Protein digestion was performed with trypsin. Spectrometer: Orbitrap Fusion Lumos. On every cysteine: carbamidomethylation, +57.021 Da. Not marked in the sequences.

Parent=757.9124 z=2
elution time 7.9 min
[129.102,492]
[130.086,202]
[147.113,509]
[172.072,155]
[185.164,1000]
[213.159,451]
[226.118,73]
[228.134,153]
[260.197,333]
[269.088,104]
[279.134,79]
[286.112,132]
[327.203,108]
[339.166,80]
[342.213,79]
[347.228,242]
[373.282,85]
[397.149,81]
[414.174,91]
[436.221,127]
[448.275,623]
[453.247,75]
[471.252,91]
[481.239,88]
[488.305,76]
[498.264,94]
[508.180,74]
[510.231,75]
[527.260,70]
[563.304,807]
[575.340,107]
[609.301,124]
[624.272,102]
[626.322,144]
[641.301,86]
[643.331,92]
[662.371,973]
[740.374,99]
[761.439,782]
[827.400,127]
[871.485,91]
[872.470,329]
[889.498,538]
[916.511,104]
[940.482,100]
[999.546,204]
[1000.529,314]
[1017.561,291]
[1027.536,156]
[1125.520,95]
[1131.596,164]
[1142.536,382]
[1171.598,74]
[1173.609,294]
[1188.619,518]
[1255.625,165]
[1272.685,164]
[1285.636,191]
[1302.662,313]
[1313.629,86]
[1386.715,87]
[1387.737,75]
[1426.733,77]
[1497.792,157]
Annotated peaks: {"y1 +K": 147.113, "y2 +I": 260.197, "y3 +L": 373.282, "y4 +D": 488.305, "y5 +S": 575.340, "y8 +NNL": 916.511, "y10 +EQ": 1173.609, "y11 +V": 1272.685, "y12 +N": 1386.715, "b3 +KNV": 342.213, "b4 +E": 471.252, "b7 +QNN": 827.400, "b8 +L": 940.482, "b10 +SD": 1142.536, "b11 +L": 1255.625, "y1-H2O": 129.102, "y1-NH3": 130.086, "b2-NH3": 226.118, "b4-H2O": 453.247, "b10-NH3": 1125.520}
Rank 1: KNVEQNNLSDLIK
Match probability: 0.99
Competing matches: none
Mods: none | Molecular formula: C64H111N19O23 | Precursor error: +0.1 ppm | Matched intensity: 26% | Bond coverage: 11 of 12 | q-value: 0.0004 | Order not shown by the fragments: none
Probable co-eluting peptide: VLNGNQQVVDTSLK (2+, m/z 757.91): b2 213.159, b3 327.203, y3 347.228, y4 448.275, b5 498.264, y5 563.304, b6 626.322, y6 662.371, y7 761.439, y8 889.498, y9 1017.561, y10 1131.596, y11 1188.619, y12 1302.662